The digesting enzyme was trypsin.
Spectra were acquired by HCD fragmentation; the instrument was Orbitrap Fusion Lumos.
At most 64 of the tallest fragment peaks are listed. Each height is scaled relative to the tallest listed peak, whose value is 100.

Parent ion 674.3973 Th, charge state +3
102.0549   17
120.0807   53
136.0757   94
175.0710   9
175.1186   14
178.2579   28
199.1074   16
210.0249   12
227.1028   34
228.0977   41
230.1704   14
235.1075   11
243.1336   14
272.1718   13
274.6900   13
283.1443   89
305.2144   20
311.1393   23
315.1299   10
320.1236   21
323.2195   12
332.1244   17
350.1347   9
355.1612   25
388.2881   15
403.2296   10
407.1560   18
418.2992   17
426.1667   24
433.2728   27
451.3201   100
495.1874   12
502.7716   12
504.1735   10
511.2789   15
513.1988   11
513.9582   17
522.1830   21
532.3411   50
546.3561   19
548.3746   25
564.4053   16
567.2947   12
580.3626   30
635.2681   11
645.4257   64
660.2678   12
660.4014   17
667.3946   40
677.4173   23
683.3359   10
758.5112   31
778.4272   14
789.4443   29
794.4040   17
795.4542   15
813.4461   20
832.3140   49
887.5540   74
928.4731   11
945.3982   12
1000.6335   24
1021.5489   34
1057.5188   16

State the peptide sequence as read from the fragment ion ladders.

The precursor has m/z 674.3973 and charge 3+, which gives a neutral mass of 2020.170 Da.

y series (read from the C-terminus; start 19.018, water plus a proton):
y1 451.3201: +432.3023 = K(+304.21)
y2 580.3626: +129.0425 = E
y3 667.3946: +87.0320 = S
y4 795.4542: +128.0596 = Q
y6 1021.5489: +226.0947 = possibly E + P (order not shown)
From the end of the y ladder to the whole peptide (MH+): 999.63 = a gap, left open

b ladder as read from the N-terminus, with a proton (1.007) as the base:
b1 433.2728: +432.2655 = Q with the terminal +304.21
b2 532.3411: +99.0683 = V
b3 645.4257: +113.0846 = L/I
b4 758.5112: +113.0855 = L/I
b5 887.5540: +129.0428 = E
b6 1000.6335: +113.0795 = L/I

Sequence with mass gaps: [TMTpro]-QVLLEL[226.0947]QSEK[TMTpro]. Mass does not tell L from I, so L stands for either.

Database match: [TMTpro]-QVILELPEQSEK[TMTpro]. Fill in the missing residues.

- PE: calculated 226.095, observed 226.0947
Its calculated mass is 2020.170 Da, and the precursor gives 2020.170.

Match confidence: confident, 99%
Peak assignments: imm(E) (102.05) | intact tag (305.21) | int(PEQ) (355.16) | b1 (433.27) | y1 (451.32) | y6^2 (511.28) | b2 (532.34) | y2 (580.36) | b3 (645.43) | y3 (667.39) | b4 (758.51) | y4-NH3 (778.43) | y4 (795.45) | b5 (887.55) | b6 (1000.63) | y6 (1021.55)